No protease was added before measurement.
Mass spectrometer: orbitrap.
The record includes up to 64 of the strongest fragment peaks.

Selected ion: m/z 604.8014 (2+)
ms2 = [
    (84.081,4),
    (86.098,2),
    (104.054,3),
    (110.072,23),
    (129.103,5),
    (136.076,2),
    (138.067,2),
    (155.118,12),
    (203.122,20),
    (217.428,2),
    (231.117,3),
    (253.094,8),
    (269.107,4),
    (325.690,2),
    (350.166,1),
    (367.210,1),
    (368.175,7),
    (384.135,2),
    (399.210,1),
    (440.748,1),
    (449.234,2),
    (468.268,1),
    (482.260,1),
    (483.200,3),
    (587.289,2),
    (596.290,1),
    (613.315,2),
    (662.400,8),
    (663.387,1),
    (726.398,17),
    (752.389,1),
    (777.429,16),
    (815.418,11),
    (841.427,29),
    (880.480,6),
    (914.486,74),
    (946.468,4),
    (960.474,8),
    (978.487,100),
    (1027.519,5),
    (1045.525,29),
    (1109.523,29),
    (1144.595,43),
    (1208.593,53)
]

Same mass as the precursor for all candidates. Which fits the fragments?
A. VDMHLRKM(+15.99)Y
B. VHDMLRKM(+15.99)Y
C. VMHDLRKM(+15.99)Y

C, i.e. VMHDLRKM(+15.99)Y.

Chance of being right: 99%
Ions assigned: 84.081 = imm(K-NH3) | 86.098 = imm(L/I) | 104.054 = imm(M) | 110.072 = imm(H) | 136.076 = imm(Y) | 203.122 = a2 | 231.117 = b2 | 253.094 = internal-HD | 269.107 = internal-MH | 350.166 = b3-H2O | 368.175 = b3 | 384.135 = internal-MHD | 440.748 = b7++ | 483.200 = b4 | 596.290 = b5 | 613.315 = y4 | 662.400 = y5-CH4SO | 726.398 = y5 | 752.389 = b6 | 777.429 = y6-CH4SO | 841.427 = y6 | 880.480 = b7 | 914.486 = y7-CH4SO | 960.474 = y7-H2O | 978.487 = y7 | 1027.519 = b8 | 1045.525 = y8-CH4SO | 1109.523 = y8 | 1208.593 = prec